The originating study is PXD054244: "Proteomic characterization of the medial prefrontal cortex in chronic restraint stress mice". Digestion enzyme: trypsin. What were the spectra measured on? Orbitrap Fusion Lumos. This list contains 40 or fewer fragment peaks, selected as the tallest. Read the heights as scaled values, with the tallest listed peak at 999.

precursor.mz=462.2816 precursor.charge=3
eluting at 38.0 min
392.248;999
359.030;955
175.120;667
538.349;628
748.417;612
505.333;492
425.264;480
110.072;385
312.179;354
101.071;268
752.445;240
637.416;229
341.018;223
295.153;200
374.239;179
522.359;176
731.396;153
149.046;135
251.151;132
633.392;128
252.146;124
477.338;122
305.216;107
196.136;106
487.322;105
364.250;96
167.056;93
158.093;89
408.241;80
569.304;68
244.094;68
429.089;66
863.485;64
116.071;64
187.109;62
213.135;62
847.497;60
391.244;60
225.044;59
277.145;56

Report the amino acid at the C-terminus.
R = arginine.

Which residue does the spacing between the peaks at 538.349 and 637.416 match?
The two peaks differ by 99.067; this matches valine (V), residue mass 99.068.

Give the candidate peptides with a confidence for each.
1. [TMTpro]-SLQDVLLHR - 99%

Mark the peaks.
- 392.248: b1
- 175.120: y1
- 538.349: y4
- 748.417: b4
- 505.333: b2
- 425.264: y3
- 110.072: immonium H
- 312.179: y2
- 101.071: immonium Q
- 752.445: y6
- 637.416: y5
- 295.153: y2-NH3
- 731.396: b4-NH3
- 251.151: int. LH
- 633.392: b3
- 477.338: a2
- 305.216: tag ion
- 487.322: b2-H2O
- 364.250: a1
- 158.093: y1-NH3
- 408.241: y3-NH3
- 244.094: int. QD
- 863.485: y7-NH3
- 213.135: y3++

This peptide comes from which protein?
Dual serine/threonine and tyrosine protein kinase (Dstyk, Q6XUX1), residues 640 to 648.

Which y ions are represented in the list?
y1, y2, y3, y4, y5 and y6.

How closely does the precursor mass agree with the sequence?
The m/z should be 462.2792 in theory, so the error is +5.1 ppm.